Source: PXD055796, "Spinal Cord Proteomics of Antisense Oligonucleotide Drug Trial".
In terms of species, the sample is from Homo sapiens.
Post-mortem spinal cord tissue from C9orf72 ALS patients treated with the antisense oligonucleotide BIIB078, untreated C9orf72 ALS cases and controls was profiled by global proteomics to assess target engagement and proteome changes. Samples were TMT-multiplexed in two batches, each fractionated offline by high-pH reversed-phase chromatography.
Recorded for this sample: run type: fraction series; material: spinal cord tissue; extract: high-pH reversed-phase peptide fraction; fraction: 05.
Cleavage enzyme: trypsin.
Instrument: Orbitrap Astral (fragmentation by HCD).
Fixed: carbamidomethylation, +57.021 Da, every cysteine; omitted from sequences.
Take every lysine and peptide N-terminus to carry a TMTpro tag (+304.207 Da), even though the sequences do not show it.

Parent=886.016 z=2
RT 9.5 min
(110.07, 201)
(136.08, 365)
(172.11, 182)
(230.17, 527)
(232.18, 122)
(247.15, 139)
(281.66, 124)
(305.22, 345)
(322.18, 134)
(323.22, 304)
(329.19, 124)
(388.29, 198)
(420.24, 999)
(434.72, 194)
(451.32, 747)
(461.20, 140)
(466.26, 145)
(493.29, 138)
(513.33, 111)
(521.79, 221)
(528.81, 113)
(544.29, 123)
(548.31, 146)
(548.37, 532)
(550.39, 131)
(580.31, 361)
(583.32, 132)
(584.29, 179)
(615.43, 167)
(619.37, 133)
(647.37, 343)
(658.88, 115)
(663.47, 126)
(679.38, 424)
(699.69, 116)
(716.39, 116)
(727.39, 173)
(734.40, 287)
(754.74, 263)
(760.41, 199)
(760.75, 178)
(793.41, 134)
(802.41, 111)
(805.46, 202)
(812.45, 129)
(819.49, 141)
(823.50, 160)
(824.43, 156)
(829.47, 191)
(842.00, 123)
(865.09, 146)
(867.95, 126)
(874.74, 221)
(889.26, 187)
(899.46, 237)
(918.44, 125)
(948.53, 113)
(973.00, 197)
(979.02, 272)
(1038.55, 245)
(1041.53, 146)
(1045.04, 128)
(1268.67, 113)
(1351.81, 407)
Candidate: N(+0.98)QVSLTCLVK, 0.99
Theoretical neutral mass: 1770.0207 Da; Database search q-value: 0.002; Stretches of unproven order: L5-T6
Fragment ions:
305.22	whole tag
420.24	b1
451.32	y1
548.31	b2
550.39	y2
619.37	a3
647.37	b3
663.47	y3
716.39	b4-H2O
734.40	b4
823.50	y4
829.47	b5-H2O
948.53	b6
1351.81	y9